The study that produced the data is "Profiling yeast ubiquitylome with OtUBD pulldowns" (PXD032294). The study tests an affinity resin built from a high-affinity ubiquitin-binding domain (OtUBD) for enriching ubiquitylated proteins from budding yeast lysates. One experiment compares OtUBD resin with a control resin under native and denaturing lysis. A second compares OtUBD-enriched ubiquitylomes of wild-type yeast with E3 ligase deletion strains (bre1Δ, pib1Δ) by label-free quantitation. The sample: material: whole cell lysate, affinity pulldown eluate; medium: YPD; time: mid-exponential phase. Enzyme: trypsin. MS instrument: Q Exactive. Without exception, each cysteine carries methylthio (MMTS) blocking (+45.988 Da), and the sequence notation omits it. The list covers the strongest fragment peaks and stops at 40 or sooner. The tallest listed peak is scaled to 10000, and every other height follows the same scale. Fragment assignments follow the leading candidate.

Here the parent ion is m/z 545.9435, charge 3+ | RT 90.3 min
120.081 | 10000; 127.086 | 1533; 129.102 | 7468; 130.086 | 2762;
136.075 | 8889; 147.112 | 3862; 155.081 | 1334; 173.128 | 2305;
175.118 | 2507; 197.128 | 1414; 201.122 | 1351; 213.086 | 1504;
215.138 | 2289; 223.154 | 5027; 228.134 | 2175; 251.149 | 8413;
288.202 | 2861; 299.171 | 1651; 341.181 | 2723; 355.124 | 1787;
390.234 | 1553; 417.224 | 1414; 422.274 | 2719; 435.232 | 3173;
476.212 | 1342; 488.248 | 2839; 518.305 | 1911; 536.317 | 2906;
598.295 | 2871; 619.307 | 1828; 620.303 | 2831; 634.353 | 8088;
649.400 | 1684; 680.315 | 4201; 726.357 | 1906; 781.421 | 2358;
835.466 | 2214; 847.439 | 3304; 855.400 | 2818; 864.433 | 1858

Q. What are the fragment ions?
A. 120.081 immonium F; 136.075 immonium Y; 251.149 b2; 634.353 y5; 129.102 y1-H2O; 223.154 a2; 147.112 y1; 435.232 b4; 598.295 b5; 488.248 int. FPDK; 855.400 b7; 130.086 y1-NH3; 341.181 int. PDK; 422.274 y3; 781.421 y6; 726.357 b6; 213.086 int. PD; 417.224 b4-H2O; 476.212 int. PSYQ

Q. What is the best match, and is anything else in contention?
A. HLPSYQEFPDKFK
Estimated confidence: very high, 99%